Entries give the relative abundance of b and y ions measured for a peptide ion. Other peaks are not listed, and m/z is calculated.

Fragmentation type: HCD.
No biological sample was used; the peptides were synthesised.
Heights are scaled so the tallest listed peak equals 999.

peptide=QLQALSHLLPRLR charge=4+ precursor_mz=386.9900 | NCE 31
* 175.119/237 y1
* 242.150/64 b2
* 271.182/83 y4^2
* 288.203/40 y2
* 302.199/301 y7^3
* 327.724/180 y5^2
* 331.210/246 y8^3
* 368.905/148 y9^3
* 384.266/525 y6^2
* 392.584/75 y10^3
* 452.796/448 y7^2
* 496.312/999 y8^2
* 502.798/27 b9^2
* 541.357/137 y4
* 552.854/268 y9^2
* 588.372/208 y10^2
* 652.401/38 y11^2
* 654.441/67 y5
* 767.525/42 y6

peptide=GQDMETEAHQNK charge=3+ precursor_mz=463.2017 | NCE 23
* 147.113/10 y1
* 186.087/208 b2
* 261.156/14 y2
* 263.640/5 y4^2
* 299.159/18 y5^2
* 301.114/49 b3
* 363.680/9 y6^2
* 389.214/18 y3
* 414.204/60 y7^2
* 432.155/3 b4
* 478.725/122 y8^2
* 526.273/29 y4
* 544.245/180 y9^2
* 561.197/3 b5
* 597.310/35 y5
* 601.759/999 y10^2
* 621.246/2 b11^2
* 665.788/2 y11^2
* 726.353/24 y6
* 827.401/42 y7
* 956.443/28 y8

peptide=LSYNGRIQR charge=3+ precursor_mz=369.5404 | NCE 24
* 175.119/20 y1
* 201.123/28 b2
* 303.178/5 y2
* 315.196/13 y5^2
* 372.217/51 y6^2
* 416.262/7 y3
* 453.749/366 y7^2
* 497.265/999 y8^2

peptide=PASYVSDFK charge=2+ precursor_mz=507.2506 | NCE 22
* 147.113/78 y1
* 169.097/521 b2
* 256.129/129 b3
* 294.181/314 y2
* 409.208/30 y3
* 419.193/86 b4
* 496.240/169 y4
* 518.261/90 b5
* 595.309/168 y5
* 605.293/20 b6
* 720.320/224 b7
* 758.372/151 y6
* 845.404/999 y7
* 867.388/32 b8
* 916.441/410 y8

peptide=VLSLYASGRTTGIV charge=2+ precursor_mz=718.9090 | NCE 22
* 118.086/56 y1
* 213.160/465 b2
* 231.170/109 y2
* 288.192/109 y3
* 300.192/346 b3
* 389.239/55 y4
* 413.276/190 b4
* 474.269/9 b9^2
* 490.287/64 y5
* 512.775/68 y10^2
* 524.793/10 b10^2
* 569.317/51 y11^2
* 575.317/43 b11^2
* 576.339/300 b5
* 603.828/569 b12^2
* 612.833/168 y12^2
* 646.388/465 y6
* 647.376/198 b6
* 660.370/733 b13^2
* 669.375/48 y13^2
* 703.410/437 y7
* 734.408/79 b7
* 790.442/743 y8
* 791.430/169 b8
* 861.479/999 y9
* 947.531/107 b9
* 1024.542/859 y10
* 1048.579/85 b10
* 1137.626/151 y11
* 1149.626/155 b11
* 1206.648/465 b12
* 1224.658/470 y12
* 1319.732/55 b13

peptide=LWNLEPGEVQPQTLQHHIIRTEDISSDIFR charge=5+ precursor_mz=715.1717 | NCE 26
* 175.119/14 y1
* 300.171/117 b2
* 322.187/4 y2
* 414.214/115 b3
* 435.271/33 y3
* 527.298/54 b4
* 550.298/7 y4
* 567.969/9 y14^3
* 613.655/9 y15^3
* 637.330/9 y5
* 656.340/163 b5
* 656.341/163 y16^3
* 669.836/11 y11^2
* 694.036/18 y17^3
* 724.362/10 y6
* 726.378/44 y12^2
* 727.719/41 y18^3
* 745.395/7 b19^3
* 753.393/14 b6
* 770.405/29 y19^3
* 782.920/20 y13^2
* 797.429/46 b20^3
* 802.756/999 y20^3
* 810.414/22 b7
* 837.446/23 y7
* 845.442/42 y21^3
* 851.450/28 y14^2
* 878.465/30 y22^3
* 912.468/6 b23^3
* 919.979/27 y15^2
* 921.479/22 y23^3
* 939.457/114 b8
* 940.486/73 y24^3
* 952.473/10 y8
* 972.837/95 y25^3
* 984.008/12 y16^2
* 1015.851/7 y26^3
* 1038.526/35 b9
* 1040.550/19 y17^2
* 1091.074/21 y18^2
* 1091.560/26 y28^3
* 1166.584/9 b10
* 1203.630/25 y20^2

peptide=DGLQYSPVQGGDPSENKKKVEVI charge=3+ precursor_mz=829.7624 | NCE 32
* 132.102/42 y1
* 173.056/102 b2
* 231.170/65 y2
* 286.140/599 b3
* 414.198/272 b4
* 577.262/128 b5
* 587.376/133 y5
* 635.872/411 y11^2
* 664.294/102 b6
* 715.471/87 y6
* 721.896/35 y13^2
* 750.407/205 y14^2
* 814.436/215 y15^2
* 843.566/36 y7
* 863.970/105 y16^2
* 912.497/999 y17^2
* 956.013/660 y18^2
* 957.609/50 y8
* 1037.544/391 y19^2
* 1101.574/76 y20^2
* 1270.737/291 y11
* 1499.806/45 y14

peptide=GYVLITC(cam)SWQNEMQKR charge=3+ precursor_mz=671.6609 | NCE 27
* 175.119/151 y1
* 221.092/465 b2
* 320.160/522 b3
* 433.245/135 b4
* 546.329/30 b5
* 560.272/35 y8^2
* 603.788/66 y9^2
* 683.803/259 y10^2
* 691.356/56 y5
* 734.327/924 y11^2
* 790.869/999 y12^2
* 805.398/70 y6
* 847.411/950 y13^2
* 896.945/352 y14^2
* 933.457/97 y7
* 1119.536/94 y8
* 1206.568/76 y9
* 1467.647/46 y11

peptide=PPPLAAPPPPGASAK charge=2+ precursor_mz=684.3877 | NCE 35
* 147.113/262 y1
* 195.113/304 b2
* 218.150/82 y2
* 305.182/77 y3
* 405.250/130 b4
* 411.229/55 y9^2
* 476.287/74 b5
* 530.293/168 y6
* 547.324/242 b6
* 587.335/671 y13^2
* 627.346/380 y7
* 635.861/999 y14^2
* 644.377/174 b7
* 724.399/602 y8
* 821.452/677 y9
* 892.489/120 y10
* 963.526/85 y11
* 1076.610/110 y12
* 1173.663/245 y13

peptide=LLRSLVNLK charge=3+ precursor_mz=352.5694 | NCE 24
* 130.602/1 y2^2
* 147.113/50 y1
* 187.624/2 y3^2
* 192.142/5 b3^2
* 227.175/10 b2
* 235.658/5 b4^2
* 237.158/11 y4^2
* 260.197/33 y2
* 292.200/11 b5^2
* 293.700/1 y5^2
* 337.216/1 y6^2
* 341.734/4 b6^2
* 374.240/99 y3
* 383.277/8 b3
* 398.756/5 b7^2
* 415.266/219 y7^2
* 455.298/2 b8^2
* 470.309/32 b4
* 471.808/999 y8^2
* 473.308/98 y4
* 583.393/85 b5
* 586.392/5 y5
* 673.424/6 y6
* 682.461/10 b6
* 796.504/27 b7